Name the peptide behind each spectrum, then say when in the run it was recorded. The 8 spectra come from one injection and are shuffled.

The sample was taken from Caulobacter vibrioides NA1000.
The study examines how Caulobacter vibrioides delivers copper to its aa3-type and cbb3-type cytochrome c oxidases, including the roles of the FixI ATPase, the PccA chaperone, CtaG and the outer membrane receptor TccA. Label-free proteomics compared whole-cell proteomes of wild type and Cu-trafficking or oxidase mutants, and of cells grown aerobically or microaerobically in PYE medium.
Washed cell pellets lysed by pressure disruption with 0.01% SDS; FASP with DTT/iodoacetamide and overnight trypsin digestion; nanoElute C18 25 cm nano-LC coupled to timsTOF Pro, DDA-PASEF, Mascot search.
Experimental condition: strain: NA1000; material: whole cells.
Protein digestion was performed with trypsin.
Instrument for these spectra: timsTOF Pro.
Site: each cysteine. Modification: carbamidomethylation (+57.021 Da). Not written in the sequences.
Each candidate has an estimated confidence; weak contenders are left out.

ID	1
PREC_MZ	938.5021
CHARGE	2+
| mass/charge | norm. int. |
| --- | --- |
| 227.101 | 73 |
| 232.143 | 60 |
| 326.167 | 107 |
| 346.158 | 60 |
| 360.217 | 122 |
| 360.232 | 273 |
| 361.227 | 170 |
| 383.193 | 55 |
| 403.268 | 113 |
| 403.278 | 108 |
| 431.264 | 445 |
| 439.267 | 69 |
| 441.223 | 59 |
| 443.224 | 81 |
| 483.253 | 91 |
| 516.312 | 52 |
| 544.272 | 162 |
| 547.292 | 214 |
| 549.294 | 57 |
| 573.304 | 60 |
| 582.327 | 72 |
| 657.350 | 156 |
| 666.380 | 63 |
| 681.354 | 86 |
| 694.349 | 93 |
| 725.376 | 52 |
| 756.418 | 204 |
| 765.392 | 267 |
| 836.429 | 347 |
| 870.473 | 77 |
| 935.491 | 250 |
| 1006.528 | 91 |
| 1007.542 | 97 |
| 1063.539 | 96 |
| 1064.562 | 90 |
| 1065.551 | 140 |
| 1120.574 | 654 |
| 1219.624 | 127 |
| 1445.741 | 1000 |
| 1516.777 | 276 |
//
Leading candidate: LVFAPEVGGAVAAFTVDGR, probability 99%
Explained peaks:
227.101 → int(PE)
232.143 → y2
360.232 → b3
383.193 → int(PEVG)
403.268 → a4
431.264 → b4
547.292 → y5
657.350 → b6
694.349 → y6
756.418 → b7
765.392 → y7
836.429 → y8
870.473 → b9
935.491 → y9
1006.528 → y10
1063.539 → y11
1120.574 → y12
1219.624 → y13
1445.741 → y15
1516.777 → y16
Eluted at 45.3 min

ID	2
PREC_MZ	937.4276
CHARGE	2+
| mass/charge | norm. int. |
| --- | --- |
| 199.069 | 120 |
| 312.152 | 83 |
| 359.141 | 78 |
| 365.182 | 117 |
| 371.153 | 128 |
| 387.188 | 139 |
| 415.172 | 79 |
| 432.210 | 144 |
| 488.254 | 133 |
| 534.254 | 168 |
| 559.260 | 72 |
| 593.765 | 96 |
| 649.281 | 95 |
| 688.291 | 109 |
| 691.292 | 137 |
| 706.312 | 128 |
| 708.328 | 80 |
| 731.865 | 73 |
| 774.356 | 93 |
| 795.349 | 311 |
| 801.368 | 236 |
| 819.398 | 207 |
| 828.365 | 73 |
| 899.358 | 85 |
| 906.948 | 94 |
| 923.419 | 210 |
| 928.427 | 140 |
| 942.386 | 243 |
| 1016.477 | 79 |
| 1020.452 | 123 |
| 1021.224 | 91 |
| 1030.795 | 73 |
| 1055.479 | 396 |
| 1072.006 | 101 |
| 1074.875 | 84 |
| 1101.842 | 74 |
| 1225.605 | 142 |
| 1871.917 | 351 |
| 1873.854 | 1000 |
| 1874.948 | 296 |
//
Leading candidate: ESIGFDGLLM[Oxidation]SDDLSMK, probability 99%
Explained peaks:
199.069 → b2-H2O
312.152 → b3-H2O
365.182 → y3
387.188 → b4
534.254 → b5
649.281 → b6
688.291 → b7-H2O
691.292 → y6-NH3
706.312 → b7
708.328 → y6
795.349 → y7
801.368 → b8-H2O
819.398 → b8
928.427 → prec-H2O²⁺
942.386 → y8
1055.479 → y9
1873.854 → prec
Eluted at 43.2 min

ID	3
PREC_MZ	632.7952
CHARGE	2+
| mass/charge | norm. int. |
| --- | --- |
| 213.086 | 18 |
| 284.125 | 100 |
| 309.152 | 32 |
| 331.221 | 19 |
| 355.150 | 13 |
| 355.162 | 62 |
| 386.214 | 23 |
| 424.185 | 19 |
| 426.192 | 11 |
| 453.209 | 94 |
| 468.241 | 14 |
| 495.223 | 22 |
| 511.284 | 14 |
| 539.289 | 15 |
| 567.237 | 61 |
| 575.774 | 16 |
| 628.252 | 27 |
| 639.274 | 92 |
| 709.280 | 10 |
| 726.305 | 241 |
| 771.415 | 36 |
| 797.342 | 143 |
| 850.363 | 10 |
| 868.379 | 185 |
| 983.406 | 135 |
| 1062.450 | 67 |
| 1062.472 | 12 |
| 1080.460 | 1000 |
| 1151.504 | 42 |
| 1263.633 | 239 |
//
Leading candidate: LAPDAASADYDR, probability 99%
Explained peaks:
213.086 → int(PD)
284.125 → int(APD)
355.162 → int(APDA)
453.209 → y3
468.241 → b5
639.274 → y5
709.280 → y6-NH3
726.305 → y6
797.342 → y7
850.363 → y8-H2O
868.379 → y8
983.406 → y9
1062.450 → y10-H2O
1080.460 → y10
1151.504 → y11
Eluted at 21.4 min

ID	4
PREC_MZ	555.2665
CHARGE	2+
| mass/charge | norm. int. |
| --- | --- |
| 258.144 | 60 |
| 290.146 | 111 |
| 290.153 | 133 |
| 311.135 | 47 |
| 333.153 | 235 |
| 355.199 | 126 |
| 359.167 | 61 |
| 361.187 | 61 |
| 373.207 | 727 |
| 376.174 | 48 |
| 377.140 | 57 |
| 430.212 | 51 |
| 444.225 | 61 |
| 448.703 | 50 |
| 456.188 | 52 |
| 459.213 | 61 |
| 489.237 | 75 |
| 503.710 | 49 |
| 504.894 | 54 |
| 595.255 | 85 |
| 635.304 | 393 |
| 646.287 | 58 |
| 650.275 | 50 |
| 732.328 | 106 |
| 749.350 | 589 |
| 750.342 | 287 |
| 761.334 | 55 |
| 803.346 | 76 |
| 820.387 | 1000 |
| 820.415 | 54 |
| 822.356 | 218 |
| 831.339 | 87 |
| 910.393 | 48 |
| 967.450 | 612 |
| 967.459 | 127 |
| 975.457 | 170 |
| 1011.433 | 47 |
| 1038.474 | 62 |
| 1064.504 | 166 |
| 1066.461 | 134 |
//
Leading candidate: AAFANFDPEK, probability 99%
Explained peaks:
258.144 → y2-H2O
290.153 → b3
333.153 → int(FAN)
355.199 → y3-H2O
361.187 → b4
373.207 → y3
635.304 → y5
732.328 → y6-NH3
749.350 → y6
803.346 → y7-NH3
820.387 → y7
967.450 → y8
1038.474 → y9
Eluted at 31.4 min

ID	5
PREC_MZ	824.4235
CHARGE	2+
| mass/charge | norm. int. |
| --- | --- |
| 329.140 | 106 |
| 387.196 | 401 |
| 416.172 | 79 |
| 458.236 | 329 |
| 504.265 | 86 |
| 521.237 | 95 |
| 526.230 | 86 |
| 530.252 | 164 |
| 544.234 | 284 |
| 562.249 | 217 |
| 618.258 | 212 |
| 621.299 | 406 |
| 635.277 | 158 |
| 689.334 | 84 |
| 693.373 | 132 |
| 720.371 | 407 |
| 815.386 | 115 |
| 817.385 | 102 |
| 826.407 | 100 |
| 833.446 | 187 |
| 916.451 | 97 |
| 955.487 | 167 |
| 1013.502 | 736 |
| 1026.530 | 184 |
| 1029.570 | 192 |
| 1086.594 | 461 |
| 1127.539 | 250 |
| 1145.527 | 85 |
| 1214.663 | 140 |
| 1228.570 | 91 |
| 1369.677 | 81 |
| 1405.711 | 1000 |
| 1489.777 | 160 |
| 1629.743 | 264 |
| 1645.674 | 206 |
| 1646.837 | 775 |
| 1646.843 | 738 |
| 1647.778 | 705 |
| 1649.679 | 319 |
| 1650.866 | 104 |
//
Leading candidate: SASTSQGPVLVYAPDR, probability 99%
Explained peaks:
329.140 → b4-H2O
387.196 → y3
416.172 → b5-H2O
458.236 → y4
544.234 → b6-H2O
562.249 → b6
621.299 → y5
720.371 → y6
815.386 → b9
833.446 → y7
1029.570 → y9
1086.594 → y10
1214.663 → y11
1489.777 → y14
Likely co-fragmented peptide: SGQFTNPVQDAADAAR (2+), giving b5 521.237, b6 635.277, y8 817.385, y9 916.451, y10 1013.502, y11 1127.539, b11 1145.527
Eluted at 32.2 min

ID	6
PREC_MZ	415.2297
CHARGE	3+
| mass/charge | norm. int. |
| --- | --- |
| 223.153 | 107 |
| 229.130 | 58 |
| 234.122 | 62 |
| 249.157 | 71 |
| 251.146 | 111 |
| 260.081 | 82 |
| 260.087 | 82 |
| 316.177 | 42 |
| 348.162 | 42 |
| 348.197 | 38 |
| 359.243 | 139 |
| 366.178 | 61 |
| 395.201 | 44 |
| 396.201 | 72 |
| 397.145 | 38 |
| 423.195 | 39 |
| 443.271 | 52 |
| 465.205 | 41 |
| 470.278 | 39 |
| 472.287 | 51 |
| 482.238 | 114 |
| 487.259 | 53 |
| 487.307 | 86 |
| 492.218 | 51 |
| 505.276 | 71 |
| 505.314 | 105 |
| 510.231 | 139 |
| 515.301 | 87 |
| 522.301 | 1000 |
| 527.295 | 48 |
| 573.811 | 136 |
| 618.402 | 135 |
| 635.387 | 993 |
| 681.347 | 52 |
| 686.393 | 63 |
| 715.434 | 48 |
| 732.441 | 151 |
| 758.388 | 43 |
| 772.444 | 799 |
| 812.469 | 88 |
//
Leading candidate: VSGDLHLYIAR, probability 99%
Explained peaks:
229.130 → y2-NH3
260.087 → int(SGD)
359.243 → y3
366.178 → int(DLH)
423.195 → int(GDLH)
443.271 → y7²⁺
505.276 → y4-NH3
522.301 → y4
527.295 → int(LHLY)
635.387 → y5
772.444 → y6
Eluted at 32.1 min

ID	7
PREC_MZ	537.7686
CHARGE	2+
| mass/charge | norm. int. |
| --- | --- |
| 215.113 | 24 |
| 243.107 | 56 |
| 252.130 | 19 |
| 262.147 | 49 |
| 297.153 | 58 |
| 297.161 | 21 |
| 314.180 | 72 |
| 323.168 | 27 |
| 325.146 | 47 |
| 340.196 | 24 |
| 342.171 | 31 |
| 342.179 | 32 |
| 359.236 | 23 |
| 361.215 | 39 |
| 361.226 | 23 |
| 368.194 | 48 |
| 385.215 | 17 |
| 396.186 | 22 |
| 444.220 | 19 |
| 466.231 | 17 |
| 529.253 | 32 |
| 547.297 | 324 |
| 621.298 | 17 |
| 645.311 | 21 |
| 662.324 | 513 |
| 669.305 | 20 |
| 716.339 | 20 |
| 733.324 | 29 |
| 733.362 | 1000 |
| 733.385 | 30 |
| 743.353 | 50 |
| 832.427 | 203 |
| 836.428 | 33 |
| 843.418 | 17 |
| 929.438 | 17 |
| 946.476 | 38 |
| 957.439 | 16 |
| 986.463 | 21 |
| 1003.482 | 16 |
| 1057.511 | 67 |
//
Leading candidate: AGNVADWVSR, probability 99%
Explained peaks:
215.113 → a3
243.107 → b3
262.147 → y2
314.180 → a4
325.146 → b4-NH3
342.179 → b4
361.215 → y3
396.186 → b5-NH3
529.253 → prec-NH3²⁺
547.297 → y4
645.311 → y5-NH3
662.324 → y5
716.339 → y6-NH3
733.362 → y6
832.427 → y7
929.438 → y8-NH3
946.476 → y8
986.463 → y9-NH3
1003.482 → y9
Eluted at 29.3 min

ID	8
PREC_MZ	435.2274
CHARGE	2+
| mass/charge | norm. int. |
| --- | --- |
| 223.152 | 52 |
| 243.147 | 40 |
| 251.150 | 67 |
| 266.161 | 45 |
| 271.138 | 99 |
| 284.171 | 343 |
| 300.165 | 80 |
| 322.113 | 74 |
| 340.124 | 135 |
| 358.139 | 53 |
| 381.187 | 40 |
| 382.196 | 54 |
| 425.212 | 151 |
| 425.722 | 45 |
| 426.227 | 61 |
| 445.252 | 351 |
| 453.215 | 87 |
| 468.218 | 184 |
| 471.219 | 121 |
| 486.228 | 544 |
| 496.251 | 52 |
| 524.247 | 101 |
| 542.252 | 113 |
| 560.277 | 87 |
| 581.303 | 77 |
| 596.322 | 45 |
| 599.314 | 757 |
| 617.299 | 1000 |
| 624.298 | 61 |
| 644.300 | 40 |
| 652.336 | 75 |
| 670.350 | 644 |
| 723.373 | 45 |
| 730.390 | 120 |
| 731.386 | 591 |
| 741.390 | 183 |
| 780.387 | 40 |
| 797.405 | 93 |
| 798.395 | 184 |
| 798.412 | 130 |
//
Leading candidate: AGAALSDHK, probability 99%
Explained peaks:
243.147 → a4
266.161 → y2-H2O
271.138 → b4
284.171 → y2
300.165 → y5²⁺
322.113 → int(SDH-H2O)
340.124 → int(SDH)
381.187 → y3-H2O
426.227 → prec-H2O²⁺
468.218 → y4-H2O
486.228 → y4
581.303 → y5-H2O
599.314 → y5
652.336 → y6-H2O
670.350 → y6
723.373 → y7-H2O
741.390 → y7
780.387 → y8-H2O
798.412 → y8
Eluted at 10.9 min